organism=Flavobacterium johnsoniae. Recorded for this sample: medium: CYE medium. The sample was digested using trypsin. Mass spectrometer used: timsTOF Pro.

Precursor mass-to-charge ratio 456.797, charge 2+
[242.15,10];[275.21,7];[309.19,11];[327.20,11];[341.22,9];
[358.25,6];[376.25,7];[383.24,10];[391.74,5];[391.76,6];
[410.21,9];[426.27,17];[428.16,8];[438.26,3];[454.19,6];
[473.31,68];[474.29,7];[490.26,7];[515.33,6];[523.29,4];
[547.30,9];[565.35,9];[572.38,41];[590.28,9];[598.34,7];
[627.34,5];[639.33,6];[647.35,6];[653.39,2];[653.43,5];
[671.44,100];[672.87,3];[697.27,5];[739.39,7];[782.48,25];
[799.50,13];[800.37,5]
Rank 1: IQVVPTKK, probability 99%
Chemical formula: C42H77N11O11
Monoisotopic mass: 911.5804 Da
Backbone bonds with an ion: 6 of 7
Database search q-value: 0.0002
Order not shown by the fragments: none
Explained peaks: 275.21: y2 | 376.25: y3 | 473.31: y4 | 572.38: y5 | 671.44: y6 | 799.50: y7 | 242.15: b2 | 341.22: b3 | 358.25: y3-H2O | 653.43: y6-H2O | 782.48: y7-NH3 | 391.74: y7-NH3++ | 327.20: internal QVV